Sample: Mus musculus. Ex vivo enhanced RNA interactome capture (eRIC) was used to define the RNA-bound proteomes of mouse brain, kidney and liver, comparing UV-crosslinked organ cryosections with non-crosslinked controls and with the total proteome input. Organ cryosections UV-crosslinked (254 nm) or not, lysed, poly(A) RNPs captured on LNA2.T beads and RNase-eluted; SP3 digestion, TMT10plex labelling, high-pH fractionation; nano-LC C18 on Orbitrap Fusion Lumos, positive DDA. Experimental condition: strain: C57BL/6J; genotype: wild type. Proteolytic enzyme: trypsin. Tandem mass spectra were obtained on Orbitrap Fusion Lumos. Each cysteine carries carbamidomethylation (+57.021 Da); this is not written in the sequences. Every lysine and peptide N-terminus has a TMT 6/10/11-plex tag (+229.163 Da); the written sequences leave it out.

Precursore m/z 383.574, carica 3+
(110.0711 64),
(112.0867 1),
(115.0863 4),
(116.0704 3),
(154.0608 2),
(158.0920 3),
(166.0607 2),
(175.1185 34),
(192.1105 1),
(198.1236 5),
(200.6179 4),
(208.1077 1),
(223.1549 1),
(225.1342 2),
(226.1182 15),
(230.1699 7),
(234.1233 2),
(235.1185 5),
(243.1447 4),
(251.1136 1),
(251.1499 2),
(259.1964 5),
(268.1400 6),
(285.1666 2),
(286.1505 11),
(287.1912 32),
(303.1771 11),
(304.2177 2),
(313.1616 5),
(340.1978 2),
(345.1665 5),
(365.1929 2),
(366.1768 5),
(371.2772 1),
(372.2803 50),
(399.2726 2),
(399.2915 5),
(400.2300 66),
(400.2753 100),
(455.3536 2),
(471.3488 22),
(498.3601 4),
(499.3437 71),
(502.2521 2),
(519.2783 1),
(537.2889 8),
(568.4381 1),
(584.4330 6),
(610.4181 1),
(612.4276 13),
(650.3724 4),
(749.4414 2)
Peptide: GIVLHPQR (99%)
Modifications: only the fixed ones | Molecular formula: C49[13C]4H90N15[15N]O12 | Intensity explained: 89% | Bonds covered: 7 of 7 | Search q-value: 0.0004 | Protein: Low-density lipoprotein receptor-related protein 2 (Lrp2, A2ARV4) | Protein positions: 3327-3334 | Neutral mass: 1147.700 Da | Order not fixed by the main ion series: none
Fragment ions:
(110.0711 64) H immonium,
(112.0867 1) R-NH3 immonium,
(115.0863 4) ?,
(116.0704 3) ?,
(154.0608 2) ?,
(158.0920 3) y1-NH3,
(166.0607 2) ?,
(175.1185 34) y1,
(192.1105 1) ?,
(198.1236 5) internal PQ-CO,
(200.6179 4) y3^2+,
(208.1077 1) ?,
(223.1549 1) internal LH-CO,
(225.1342 2) ?,
(226.1182 15) internal PQ,
(230.1699 7) cleaved tag,
(234.1233 2) ?,
(235.1185 5) internal HP,
(243.1447 4) ?,
(251.1136 1) ?,
(251.1499 2) internal LH,
(259.1964 5) a1,
(268.1400 6) ?,
(285.1666 2) y2-H2O,
(286.1505 11) y2-NH3,
(287.1912 32) b1,
(303.1771 11) y2,
(304.2177 2) ?,
(313.1616 5) ?,
(340.1978 2) ?,
(345.1665 5) ?,
(365.1929 2) ?,
(366.1768 5) ?,
(371.2772 1) ?,
(372.2803 50) a2,
(399.2726 2) ?,
(399.2915 5) ?,
(400.2300 66) y3,
(400.2753 100) b2,
(455.3536 2) ?,
(471.3488 22) a3,
(498.3601 4) ?,
(499.3437 71) b3,
(502.2521 2) ?,
(519.2783 1) y4-H2O,
(537.2889 8) y4,
(568.4381 1) ?,
(584.4330 6) a4,
(610.4181 1) ?,
(612.4276 13) b4,
(650.3724 4) y5,
(749.4414 2) y6